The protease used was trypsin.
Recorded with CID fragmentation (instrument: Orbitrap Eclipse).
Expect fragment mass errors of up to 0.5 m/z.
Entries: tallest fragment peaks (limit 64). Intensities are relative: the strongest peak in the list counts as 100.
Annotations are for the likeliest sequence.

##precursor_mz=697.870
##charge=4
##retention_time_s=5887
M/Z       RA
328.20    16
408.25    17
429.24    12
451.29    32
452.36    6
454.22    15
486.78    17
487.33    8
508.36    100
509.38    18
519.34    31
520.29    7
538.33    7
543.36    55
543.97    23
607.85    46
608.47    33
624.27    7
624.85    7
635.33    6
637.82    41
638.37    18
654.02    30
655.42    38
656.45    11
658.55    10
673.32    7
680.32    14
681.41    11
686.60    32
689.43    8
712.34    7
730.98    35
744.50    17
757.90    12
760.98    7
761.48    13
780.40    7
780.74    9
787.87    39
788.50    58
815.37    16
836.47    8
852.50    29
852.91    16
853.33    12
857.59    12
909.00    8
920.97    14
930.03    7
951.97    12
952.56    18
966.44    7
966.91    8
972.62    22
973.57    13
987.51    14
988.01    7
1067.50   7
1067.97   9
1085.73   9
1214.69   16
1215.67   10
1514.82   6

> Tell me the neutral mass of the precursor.
Subtract 1.00728 from the m/z and multiply the result by 4: 2787.451 Da.

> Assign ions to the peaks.
451.29 → y1+
508.36 → y2+
655.42 → y3+
328.20 → y3++
815.37 → y4+
408.25 → y4++
637.82 → y9++
787.87 → y11++
852.50 → y12++
909.00 → y13++
966.91 → y14++
519.34 → b2+
673.32 → b4+
744.50 → b5+
857.59 → b6+
972.62 → b7+
486.78 → b7++
1085.73 → b8+
543.36 → b8++
1214.69 → b9+
607.85 → b9++
1514.82 → b11+
757.90 → b11++
951.97 → b15++
987.51 → b16++
1067.97 → b17++
452.36 → y1+ M+1
509.38 → y2+ M+1
520.29 → b2+ M+1
656.45 → y3+ M+1
973.57 → b7+ M+1
1215.67 → b9+ M+1

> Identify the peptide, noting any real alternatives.
(tmtpro)-TLPGALDIEWNPYGAAC(cam)FGK(tmtpro) [very strong]

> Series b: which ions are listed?
b2, b4, b5, b6, b7, b8, b9, b11, b15, b16 and b17.

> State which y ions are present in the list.
y1, y2, y3, y4, y9, y11, y12, y13 and y14.

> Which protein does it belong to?
Lysozyme (KY5_5424c, A0A291QFQ6), residues 157 to 176.